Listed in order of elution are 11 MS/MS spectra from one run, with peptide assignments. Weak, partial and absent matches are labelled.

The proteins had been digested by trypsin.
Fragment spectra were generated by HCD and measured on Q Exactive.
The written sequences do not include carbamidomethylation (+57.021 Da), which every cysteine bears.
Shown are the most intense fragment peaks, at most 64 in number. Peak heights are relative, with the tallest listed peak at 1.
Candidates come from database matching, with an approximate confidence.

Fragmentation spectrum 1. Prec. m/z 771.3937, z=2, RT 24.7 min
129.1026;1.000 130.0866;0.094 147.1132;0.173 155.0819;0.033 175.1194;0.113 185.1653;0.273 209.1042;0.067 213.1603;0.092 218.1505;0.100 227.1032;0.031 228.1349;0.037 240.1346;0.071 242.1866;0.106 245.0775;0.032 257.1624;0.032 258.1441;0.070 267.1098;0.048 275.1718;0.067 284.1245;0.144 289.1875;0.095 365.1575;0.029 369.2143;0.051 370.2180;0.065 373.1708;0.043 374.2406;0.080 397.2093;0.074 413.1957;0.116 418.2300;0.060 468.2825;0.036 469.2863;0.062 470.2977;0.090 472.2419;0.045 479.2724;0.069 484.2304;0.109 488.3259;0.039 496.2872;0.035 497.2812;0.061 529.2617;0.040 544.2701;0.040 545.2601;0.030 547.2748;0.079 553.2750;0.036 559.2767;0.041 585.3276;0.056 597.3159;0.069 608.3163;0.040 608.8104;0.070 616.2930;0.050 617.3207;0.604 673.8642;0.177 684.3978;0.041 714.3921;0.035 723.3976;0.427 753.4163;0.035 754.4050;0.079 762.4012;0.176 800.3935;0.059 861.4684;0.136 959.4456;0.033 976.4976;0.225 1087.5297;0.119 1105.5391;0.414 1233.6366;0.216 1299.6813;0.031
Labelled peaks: no assignments
Possible sequences: unidentified
Precursor neutral mass: 1540.773 Da

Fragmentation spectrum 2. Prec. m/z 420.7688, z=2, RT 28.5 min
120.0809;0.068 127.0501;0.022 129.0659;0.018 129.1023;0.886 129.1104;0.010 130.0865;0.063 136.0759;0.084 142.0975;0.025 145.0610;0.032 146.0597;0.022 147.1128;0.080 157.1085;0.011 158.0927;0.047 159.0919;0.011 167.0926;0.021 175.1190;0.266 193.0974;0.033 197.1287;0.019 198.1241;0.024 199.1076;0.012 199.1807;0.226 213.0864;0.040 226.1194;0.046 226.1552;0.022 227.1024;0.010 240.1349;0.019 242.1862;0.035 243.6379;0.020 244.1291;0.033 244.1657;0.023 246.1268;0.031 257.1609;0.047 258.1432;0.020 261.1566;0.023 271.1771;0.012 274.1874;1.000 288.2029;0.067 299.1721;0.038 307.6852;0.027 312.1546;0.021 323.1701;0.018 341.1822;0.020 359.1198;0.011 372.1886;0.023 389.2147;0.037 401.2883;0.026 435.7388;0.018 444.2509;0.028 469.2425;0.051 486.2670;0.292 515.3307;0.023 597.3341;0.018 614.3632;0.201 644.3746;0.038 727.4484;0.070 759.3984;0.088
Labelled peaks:
y1-H2O	157.11
y1-NH3	158.09
y1	175.12
a2	199.18
int PD	213.09
int KP	226.16
int IK	242.19
y4++	243.64
y2-NH3	257.16
y2	274.19
y5-NH3++	299.17
y5++	307.69
int PDV	312.15
int KPD	341.18
y3-NH3	372.19
y3	389.21
y4-NH3	469.24
y4	486.27
y5-NH3	597.33
y5	614.36
y6	727.45
Possible sequences:
  IIKPDVR	0.98
Calculated mass: 839.5229 Da
Matched intensity: 56%
Precursor neutral mass: 839.523 Da
Order taken from the database: none

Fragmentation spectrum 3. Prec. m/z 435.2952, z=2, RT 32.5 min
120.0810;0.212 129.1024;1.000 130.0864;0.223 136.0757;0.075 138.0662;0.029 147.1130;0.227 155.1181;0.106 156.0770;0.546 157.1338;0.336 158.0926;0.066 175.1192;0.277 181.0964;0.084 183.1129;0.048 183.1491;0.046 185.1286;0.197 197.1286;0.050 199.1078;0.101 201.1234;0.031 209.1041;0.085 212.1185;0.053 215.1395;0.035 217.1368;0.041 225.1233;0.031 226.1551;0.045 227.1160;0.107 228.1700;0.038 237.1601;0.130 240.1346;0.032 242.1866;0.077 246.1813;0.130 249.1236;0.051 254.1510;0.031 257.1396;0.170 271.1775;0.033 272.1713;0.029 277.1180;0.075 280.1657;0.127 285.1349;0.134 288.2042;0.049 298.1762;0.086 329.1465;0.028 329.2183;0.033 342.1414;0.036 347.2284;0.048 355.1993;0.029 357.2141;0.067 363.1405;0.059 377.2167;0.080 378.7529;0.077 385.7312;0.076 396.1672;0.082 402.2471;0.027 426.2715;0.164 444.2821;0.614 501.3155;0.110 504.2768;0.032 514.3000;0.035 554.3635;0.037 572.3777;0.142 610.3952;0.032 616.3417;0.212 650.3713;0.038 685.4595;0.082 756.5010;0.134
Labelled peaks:
y1-H2O	129.10
y1-NH3	130.09
y1	147.11
a2	157.13
b2	185.13
y3-H2O	329.22
y3	347.23
y7++	378.75
int PKVT	426.27
y5-H2O	554.36
y5	572.38
y6	685.46
y7	756.50
Possible sequences:
  LALPKVTK	0.70
  LALKPVTK	0.10
  anything else	0.20
Precursor neutral mass: 868.576 Da

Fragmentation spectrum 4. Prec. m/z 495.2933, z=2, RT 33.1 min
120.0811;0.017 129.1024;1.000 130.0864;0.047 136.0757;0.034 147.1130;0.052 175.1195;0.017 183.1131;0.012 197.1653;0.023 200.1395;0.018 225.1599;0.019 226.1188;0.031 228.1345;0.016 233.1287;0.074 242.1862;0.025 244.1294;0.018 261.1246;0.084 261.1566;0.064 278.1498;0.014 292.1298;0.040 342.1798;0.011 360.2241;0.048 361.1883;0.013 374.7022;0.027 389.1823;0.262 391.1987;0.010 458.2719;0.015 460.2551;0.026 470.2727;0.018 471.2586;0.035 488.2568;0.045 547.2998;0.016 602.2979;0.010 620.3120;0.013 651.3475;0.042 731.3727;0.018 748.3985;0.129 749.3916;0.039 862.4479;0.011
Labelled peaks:
y1-H2O	129.10
y1-NH3	130.09
y1	147.11
b2-NH3	225.16
b2	242.19
y6++	374.70
b4	470.27
y6-NH3	731.37
y6	748.40
Possible sequences:
  KINNM(ox)IIK	0.45
  anything else	0.55
Precursor neutral mass: 988.572 Da

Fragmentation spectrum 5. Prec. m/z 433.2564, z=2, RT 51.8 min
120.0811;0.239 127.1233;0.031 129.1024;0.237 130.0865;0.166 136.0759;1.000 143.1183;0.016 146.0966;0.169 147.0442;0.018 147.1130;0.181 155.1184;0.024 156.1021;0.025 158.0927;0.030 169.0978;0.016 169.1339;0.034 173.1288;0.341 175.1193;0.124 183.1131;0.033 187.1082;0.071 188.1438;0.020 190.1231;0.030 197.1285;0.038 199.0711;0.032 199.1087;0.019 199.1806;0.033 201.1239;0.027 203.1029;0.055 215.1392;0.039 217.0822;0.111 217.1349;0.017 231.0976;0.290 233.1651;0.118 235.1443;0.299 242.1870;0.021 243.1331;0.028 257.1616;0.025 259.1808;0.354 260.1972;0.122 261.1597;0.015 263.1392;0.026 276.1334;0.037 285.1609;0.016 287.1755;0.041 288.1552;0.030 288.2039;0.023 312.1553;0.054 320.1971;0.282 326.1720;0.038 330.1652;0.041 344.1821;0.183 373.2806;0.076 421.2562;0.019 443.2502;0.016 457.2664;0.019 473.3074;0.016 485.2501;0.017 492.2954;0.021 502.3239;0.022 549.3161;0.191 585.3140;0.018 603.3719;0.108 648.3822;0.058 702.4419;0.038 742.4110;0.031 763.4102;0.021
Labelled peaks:
y1-H2O	129.10
y1-NH3	130.09
Imm-Y	136.08
y1	147.11
a2	235.14
y2-H2O	242.19
y2	260.20
b2	263.14
int VTE-H2O	312.16
int TEL-H2O	326.17
int VTE	330.17
int TEL	344.18
y3	373.28
int VTEL	443.25
int TELL	457.27
y4	502.32
y5	603.37
y6	702.44
Possible sequences:
  YVTELLK	0.95
Calculated mass: 864.4957 Da
Matched intensity: 45%
Precursor neutral mass: 864.498 Da
Order taken from the database: none

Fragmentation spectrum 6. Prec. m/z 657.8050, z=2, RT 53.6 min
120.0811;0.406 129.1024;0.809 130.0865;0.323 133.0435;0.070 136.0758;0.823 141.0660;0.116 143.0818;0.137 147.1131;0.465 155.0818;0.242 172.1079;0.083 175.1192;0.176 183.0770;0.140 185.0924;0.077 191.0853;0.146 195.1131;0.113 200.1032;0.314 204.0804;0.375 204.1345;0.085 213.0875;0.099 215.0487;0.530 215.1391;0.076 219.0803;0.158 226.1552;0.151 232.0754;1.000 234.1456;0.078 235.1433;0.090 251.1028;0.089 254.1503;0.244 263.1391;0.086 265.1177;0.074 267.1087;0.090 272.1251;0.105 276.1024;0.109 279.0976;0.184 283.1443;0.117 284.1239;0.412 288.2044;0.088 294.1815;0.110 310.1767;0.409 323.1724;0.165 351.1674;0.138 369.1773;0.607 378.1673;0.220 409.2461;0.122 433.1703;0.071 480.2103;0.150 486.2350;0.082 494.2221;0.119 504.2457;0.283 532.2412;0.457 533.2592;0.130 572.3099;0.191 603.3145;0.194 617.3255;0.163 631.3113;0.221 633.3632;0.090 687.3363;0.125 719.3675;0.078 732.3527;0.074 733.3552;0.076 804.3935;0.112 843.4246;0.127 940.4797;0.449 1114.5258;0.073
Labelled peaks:
y1-H2O	129.10
y1-NH3	130.09
Imm-C(cam)	133.04
Imm-Y	136.08
y1	147.11
a2	204.08
b2	232.08
int EPG	284.12
y2	310.18
int DYV	378.17
y3	409.25
y4	572.31
y5	687.34
Possible sequences:
  ACEPGLDYVYK	0.90
Calculated mass: 1313.5962 Da
Matched intensity: 39%
Precursor neutral mass: 1313.595 Da
Order taken from the database: A1-C2, E3-L6

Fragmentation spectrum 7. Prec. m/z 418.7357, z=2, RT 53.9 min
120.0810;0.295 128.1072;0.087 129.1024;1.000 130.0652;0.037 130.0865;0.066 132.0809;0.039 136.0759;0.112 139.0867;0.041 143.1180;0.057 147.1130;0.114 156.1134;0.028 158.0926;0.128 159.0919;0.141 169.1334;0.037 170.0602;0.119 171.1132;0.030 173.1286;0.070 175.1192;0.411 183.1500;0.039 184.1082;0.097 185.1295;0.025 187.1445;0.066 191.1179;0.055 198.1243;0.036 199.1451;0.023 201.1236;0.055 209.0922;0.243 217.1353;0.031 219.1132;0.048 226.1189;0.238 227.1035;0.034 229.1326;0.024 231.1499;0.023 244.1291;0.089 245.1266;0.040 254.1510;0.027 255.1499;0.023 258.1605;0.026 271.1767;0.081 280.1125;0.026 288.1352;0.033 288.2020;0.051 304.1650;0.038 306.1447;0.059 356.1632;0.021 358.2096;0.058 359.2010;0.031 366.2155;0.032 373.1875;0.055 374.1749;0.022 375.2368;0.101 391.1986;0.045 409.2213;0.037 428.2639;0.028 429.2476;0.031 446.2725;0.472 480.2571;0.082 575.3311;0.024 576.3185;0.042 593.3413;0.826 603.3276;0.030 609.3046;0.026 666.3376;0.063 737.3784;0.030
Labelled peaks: no assignments
Possible sequences: unknown
Precursor neutral mass: 835.457 Da

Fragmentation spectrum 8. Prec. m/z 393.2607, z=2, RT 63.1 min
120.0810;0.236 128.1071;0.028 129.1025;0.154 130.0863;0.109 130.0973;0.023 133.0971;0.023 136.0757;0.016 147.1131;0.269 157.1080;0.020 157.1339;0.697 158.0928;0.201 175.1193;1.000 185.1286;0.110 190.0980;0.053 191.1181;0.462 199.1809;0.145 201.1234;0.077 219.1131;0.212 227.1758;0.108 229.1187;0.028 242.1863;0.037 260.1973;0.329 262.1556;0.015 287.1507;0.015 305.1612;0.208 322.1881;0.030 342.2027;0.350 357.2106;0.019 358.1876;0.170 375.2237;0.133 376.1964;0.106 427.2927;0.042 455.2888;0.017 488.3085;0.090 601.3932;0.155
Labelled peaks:
y1-H2O	129.10
y1-NH3	130.09
y1	147.11
a2	157.13
b2	185.13
y2-H2O	242.19
y2	260.20
int LLD	342.20
y3-H2O	357.21
y3	375.22
int ILLD	455.29
y4	488.31
y5	601.39
Possible sequences:
  AILLDIK	0.90
Calculated mass: 784.5058 Da
Matched intensity: 43%
Precursor neutral mass: 784.507 Da
Order taken from the database: A1-I2

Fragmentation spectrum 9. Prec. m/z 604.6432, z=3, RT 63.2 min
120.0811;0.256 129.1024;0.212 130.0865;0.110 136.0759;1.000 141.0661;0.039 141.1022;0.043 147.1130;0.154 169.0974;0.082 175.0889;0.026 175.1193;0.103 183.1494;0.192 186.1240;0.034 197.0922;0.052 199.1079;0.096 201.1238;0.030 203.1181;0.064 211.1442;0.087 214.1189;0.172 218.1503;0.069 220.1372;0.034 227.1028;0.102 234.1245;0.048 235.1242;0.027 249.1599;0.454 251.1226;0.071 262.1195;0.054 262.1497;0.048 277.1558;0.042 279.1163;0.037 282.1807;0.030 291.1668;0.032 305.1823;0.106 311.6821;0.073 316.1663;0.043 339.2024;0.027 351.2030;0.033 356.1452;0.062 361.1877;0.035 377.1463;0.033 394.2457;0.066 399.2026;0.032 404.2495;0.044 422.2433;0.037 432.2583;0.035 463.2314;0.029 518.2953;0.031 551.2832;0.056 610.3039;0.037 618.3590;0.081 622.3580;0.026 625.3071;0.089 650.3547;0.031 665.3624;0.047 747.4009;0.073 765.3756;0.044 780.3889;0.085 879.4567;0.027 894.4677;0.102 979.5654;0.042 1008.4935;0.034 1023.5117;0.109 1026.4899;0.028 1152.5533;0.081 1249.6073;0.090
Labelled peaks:
y1	175.12
y2	262.15
y11++	551.28
b11-H2O	1008.49
b11	1026.49
Possible sequences:
  AAEPALGTDSLAVEPAGSR	0.30
  anything else	0.70
Precursor neutral mass: 1810.908 Da

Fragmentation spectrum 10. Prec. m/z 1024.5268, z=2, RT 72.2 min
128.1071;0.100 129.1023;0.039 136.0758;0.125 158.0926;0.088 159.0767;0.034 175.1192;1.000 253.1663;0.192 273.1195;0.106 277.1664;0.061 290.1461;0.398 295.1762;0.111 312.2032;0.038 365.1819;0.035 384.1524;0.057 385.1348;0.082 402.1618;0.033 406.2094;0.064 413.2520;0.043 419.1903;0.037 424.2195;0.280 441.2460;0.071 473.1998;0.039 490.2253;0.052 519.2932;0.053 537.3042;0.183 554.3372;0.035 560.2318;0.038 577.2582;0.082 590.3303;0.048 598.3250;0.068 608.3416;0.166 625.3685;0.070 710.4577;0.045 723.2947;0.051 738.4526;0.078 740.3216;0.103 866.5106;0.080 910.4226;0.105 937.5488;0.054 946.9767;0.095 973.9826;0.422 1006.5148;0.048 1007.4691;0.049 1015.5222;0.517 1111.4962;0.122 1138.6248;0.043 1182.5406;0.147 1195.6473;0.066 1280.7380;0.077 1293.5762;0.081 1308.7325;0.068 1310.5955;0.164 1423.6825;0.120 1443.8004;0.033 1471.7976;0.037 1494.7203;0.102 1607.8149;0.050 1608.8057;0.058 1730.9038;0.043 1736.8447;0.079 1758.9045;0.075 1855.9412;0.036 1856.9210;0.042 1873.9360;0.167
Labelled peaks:
a2	129.10
y1-NH3	158.09
y1	175.12
y2-NH3	273.12
y2	290.15
b5-NH3	537.30
b5	554.34
b6-NH3	608.34
b6	625.37
b7	738.45
precursor-H2O++	1015.52
y10-NH3	1293.58
y10	1310.60
y11	1423.68
y12	1494.72
a15	1730.90
b15	1758.90
b16-H2O	1855.94
b16-NH3	1856.92
b16	1873.94
Possible sequences:
  VGQLRALWEETSFQLDR	0.55
  anything else	0.45
Precursor neutral mass: 2047.039 Da

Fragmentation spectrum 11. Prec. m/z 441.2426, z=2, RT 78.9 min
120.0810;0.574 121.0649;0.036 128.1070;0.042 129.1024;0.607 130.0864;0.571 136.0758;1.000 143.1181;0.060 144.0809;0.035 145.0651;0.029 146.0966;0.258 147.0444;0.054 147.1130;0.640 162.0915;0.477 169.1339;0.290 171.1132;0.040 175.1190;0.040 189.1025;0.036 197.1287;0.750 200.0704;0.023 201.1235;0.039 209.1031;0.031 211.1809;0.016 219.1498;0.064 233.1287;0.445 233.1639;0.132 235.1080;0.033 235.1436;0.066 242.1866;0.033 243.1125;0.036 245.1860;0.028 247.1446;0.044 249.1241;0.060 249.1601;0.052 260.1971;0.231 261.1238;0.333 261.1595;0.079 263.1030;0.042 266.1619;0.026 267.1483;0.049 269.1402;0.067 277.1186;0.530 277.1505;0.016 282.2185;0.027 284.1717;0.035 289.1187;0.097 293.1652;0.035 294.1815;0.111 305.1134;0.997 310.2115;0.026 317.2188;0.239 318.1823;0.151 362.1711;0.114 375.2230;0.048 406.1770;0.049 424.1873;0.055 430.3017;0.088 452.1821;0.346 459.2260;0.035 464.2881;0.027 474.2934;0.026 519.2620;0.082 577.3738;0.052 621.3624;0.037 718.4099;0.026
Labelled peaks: no assignments
Possible sequences: none found
Precursor neutral mass: 880.471 Da